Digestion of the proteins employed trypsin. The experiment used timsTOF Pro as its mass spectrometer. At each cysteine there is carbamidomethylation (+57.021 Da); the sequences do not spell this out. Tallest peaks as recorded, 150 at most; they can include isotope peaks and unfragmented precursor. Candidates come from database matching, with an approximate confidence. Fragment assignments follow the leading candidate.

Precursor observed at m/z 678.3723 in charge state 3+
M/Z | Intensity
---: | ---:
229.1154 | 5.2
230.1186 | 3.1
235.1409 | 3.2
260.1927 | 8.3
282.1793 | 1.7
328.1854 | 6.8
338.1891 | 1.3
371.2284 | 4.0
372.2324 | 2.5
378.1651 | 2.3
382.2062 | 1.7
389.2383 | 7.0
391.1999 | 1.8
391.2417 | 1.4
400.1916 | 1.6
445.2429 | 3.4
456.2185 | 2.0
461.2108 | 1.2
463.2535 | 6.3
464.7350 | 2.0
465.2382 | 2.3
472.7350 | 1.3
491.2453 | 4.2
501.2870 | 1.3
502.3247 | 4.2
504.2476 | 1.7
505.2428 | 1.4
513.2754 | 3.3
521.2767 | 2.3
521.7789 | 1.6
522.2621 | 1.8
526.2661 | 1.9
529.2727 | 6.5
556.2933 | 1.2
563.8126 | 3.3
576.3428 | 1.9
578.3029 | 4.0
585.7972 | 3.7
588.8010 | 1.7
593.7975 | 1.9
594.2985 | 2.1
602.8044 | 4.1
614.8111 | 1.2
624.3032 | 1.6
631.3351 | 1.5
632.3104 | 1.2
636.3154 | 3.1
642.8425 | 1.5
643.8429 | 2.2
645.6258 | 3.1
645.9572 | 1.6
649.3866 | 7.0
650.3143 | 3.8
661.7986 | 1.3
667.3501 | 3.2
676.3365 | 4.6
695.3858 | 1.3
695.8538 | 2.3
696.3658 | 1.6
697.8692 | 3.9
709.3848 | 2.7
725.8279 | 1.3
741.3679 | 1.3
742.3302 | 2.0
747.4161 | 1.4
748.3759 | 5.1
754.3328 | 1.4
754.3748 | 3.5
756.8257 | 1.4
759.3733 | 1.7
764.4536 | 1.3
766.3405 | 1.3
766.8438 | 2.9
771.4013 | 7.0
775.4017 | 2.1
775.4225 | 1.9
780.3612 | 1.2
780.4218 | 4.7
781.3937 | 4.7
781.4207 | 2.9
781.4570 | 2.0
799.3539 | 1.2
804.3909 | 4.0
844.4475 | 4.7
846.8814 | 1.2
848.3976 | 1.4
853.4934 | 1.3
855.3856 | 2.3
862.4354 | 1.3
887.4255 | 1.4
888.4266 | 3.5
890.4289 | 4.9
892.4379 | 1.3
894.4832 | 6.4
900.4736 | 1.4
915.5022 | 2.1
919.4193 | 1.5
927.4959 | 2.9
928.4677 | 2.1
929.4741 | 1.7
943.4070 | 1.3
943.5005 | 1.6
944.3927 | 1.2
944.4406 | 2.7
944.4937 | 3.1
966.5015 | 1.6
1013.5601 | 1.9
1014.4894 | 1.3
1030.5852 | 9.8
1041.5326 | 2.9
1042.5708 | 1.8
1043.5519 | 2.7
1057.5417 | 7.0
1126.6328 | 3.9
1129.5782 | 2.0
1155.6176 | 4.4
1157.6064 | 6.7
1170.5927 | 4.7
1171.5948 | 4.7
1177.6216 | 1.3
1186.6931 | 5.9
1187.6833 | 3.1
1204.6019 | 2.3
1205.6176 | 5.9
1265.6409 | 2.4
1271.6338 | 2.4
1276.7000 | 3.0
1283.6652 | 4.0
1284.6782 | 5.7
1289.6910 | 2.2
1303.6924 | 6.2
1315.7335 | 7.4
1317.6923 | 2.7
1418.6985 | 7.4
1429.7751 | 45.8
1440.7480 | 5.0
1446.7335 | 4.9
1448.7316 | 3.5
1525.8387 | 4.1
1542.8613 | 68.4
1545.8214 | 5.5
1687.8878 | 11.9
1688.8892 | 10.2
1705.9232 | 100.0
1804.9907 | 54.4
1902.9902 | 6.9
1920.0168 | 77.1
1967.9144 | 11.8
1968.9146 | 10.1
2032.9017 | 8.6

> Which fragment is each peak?
260.1927: y2; 389.2383: y3; 502.3247: y4; 649.3866: y5; 1030.5852: y9; 1186.6931: y10; 1315.7335: y11; 1429.7751: y12; 1542.8613: y13; 1705.9232: y14; 1804.9907: y15; 1920.0168: y16; 229.1154: b2; 328.1854: b3; 491.2453: b4; 371.2284: y3-18; 1013.5601: y9-17; 1525.8387: y13-17; 894.4832: y15-17^2; 1902.9902: y16-17; 463.2535: a4; 378.1651: DVY internal; 382.2062: PGIN internal; 400.1916: NER internal; 504.2476: NFLE internal; 513.2754: INER internal; 529.2727: PGINF internal

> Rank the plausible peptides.
IDVYINERPGINFLEIK
Reliability: 0.98

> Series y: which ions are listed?
y2, y3, y4, y5, y9, y10, y11, y12, y13, y14, y15 and y16.

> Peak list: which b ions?
b2, b3 and b4.

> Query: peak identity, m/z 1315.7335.
Assignment for m/z 1315.7335: y11, i.e. the last 11 residues (ERPGINFLEIK), charge 1+.

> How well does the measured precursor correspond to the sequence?
The m/z calculates to 678.3737, so the error is -2.1 ppm.